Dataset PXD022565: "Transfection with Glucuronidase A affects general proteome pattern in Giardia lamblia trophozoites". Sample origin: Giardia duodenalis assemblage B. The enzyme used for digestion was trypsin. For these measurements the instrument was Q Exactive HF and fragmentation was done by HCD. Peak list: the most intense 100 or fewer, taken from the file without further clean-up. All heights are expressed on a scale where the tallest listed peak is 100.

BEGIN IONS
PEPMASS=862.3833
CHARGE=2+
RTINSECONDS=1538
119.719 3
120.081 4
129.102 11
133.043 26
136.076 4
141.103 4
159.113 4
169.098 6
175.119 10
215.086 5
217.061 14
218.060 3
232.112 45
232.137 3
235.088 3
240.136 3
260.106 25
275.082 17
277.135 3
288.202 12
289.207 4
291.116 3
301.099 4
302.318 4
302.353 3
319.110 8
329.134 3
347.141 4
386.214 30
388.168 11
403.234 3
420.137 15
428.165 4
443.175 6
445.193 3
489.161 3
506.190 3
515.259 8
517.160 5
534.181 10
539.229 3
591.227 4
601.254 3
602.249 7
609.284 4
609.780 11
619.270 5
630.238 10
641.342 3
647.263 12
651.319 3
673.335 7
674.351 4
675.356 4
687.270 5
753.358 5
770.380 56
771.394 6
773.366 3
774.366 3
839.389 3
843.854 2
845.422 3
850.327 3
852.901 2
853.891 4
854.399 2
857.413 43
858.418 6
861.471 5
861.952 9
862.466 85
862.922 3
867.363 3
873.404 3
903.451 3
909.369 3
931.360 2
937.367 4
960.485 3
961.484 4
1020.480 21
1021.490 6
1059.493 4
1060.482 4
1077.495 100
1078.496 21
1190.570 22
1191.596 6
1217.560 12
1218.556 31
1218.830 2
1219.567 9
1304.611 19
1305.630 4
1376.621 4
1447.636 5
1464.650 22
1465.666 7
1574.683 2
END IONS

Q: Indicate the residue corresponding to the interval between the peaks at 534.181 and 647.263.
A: The residue matching the gap of 113.082 is leucine or isoleucine (L/I), residue mass 113.084.

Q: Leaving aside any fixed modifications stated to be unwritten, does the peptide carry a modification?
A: Yes. Reportable: carbamidomethylation on C1 and carbamidomethylation on C3.

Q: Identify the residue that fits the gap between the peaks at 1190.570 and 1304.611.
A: Delta = 114.041; match: asparagine (N) (residue mass 114.043).

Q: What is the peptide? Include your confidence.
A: C(cam)VC(cam)NLGYSPGTEPNR
P(correct): 0.99
Could also be: nothing close

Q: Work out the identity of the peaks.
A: 175.119 [y1 +R] | 386.214 [y3 +PN] | 515.259 [y4 +E] | 673.335 [y6 +GT] | 770.380 [y7 +P] | 857.413 [y8 +S] | 1020.480 [y9 +Y] | 1077.495 [y10 +G] | 1190.570 [y11 +L] | 1304.611 [y12 +N] | 1464.650 [y13 +C(cam)] | 260.106 [b2 +C(cam)V] | 420.137 [b3 +C(cam)] | 534.181 [b4 +N] | 647.263 [b5 +L] | 867.363 [b7 +GY] | 753.358 [y7-NH3] | 839.389 [y8-H2O] | 1059.493 [y10-H2O] | 1060.482 [y10-NH3] | 1447.636 [y13-NH3] | 773.366 [y14-H2O++] | 517.160 [b4-NH3] | 630.238 [b5-NH3] | 687.270 [b6-NH3] | 850.327 [b7-NH3] | 937.367 [b8-NH3] | 133.043 [a1] | 232.112 [a2] | 619.270 [a5] | 275.082 [int C(cam)N] | 388.168 [int C(cam)NL] | 136.076 [imm(Y)] | 858.418 [y8 isotope] | 1021.490 [y9 isotope] | 1078.496 [y10 isotope] | 1465.666 [y13 isotope]

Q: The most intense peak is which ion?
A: Ion: y10. m/z: 1077.495. Corresponds to the last 10 residues (GYSPGTEPNR), charge 1+.

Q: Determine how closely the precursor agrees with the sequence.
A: From the calculated m/z, 862.3800, an error of +3.9 ppm follows.